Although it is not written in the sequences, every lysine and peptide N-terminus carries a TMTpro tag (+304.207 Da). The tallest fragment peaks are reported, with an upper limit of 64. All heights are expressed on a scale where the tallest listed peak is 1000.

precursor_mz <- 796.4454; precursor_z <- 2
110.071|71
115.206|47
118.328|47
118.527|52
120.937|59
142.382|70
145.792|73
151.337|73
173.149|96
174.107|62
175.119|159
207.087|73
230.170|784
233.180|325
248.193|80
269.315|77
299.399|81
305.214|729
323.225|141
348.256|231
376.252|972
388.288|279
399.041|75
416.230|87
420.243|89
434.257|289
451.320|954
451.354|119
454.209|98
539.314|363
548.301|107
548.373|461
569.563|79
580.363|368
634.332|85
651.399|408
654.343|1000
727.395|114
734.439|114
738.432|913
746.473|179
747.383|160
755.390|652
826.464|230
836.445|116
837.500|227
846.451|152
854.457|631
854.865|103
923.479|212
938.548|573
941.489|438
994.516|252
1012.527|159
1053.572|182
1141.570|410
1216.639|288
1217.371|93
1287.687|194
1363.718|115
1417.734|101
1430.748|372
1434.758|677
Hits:
1. AYDTVSAEK	almost certain, 99%
Mods: only the fixed ones
Calculated mass: 1590.8750 Da
Mass error: +0.8 ppm
Intensity explained: 62%
Bonds covered: 8 of 8
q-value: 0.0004
Protein match: Cholecystokinin receptor type A (Cckar, O08786)
Residues: 345-353
Species: Mus musculus
Order not fixed by the main ion series: none
Fragment ions:
110.071|71 n/a
115.206|47 n/a
118.328|47 n/a
118.527|52 n/a
120.937|59 n/a
142.382|70 n/a
145.792|73 n/a
151.337|73 n/a
173.149|96 n/a
174.107|62 n/a
175.119|159 n/a
207.087|73 n/a
230.170|784 n/a
233.180|325 n/a
248.193|80 n/a
269.315|77 n/a
299.399|81 n/a
305.214|729 cleaved tag
323.225|141 n/a
348.256|231 a1
376.252|972 b1
388.288|279 n/a
399.041|75 n/a
416.230|87 n/a
420.243|89 n/a
434.257|289 n/a
451.320|954 y1
451.354|119 n/a
454.209|98 n/a
539.314|363 b2
548.301|107 n/a
548.373|461 n/a
569.563|79 n/a
580.363|368 y2
634.332|85 n/a
651.399|408 y3
654.343|1000 b3
727.395|114 a4
734.439|114 n/a
738.432|913 y4
746.473|179 n/a
747.383|160 n/a
755.390|652 b4
826.464|230 a5
836.445|116 b5-H2O
837.500|227 y5
846.451|152 n/a
854.457|631 b5
854.865|103 n/a
923.479|212 b6-H2O
938.548|573 y6
941.489|438 b6
994.516|252 b7-H2O
1012.527|159 b7
1053.572|182 y7
1141.570|410 b8
1216.639|288 y8
1217.371|93 n/a
1287.687|194 n/a
1363.718|115 n/a
1417.734|101 n/a
1430.748|372 n/a
1434.758|677 n/a

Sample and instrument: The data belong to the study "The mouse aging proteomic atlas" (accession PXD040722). organism=Mus musculus. The protease here was trypsin. Spectra were acquired on Orbitrap Fusion Lumos.